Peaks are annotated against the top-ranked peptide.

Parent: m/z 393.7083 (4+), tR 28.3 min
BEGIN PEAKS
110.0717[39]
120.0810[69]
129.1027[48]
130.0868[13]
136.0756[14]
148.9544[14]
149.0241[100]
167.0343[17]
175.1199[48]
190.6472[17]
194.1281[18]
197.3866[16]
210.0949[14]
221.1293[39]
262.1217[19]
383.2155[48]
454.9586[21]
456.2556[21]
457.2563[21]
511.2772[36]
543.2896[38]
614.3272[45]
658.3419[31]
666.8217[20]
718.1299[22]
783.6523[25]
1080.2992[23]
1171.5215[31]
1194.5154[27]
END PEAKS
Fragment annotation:
* 120.0810 = imm. F
* 383.2155 = y3
* 175.1199 = y1
* 614.3272 = b6
* 110.0717 = imm. H
* 543.2896 = b5
* 511.2772 = y4
* 658.3419 = y5
* 456.2556 = b4
Top hit: GRLESAQATFQAHR (0.99)
Modified residues: none
From protein: Arfaptin-2 (ARFIP2, P53365)
Neutral mass: 1570.804 Da

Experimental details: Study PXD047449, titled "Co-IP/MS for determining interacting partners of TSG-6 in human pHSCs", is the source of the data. This sample is of Homo sapiens origin. Sample conditions: material: primary hepatic stellate cells; treatment: recombinant His-tagged TSG-6; time: 2 h; extract: anti-His tag co-immunoprecipitation. enzyme=trypsin. MS2 spectra: HCD, acquired on Orbitrap Fusion.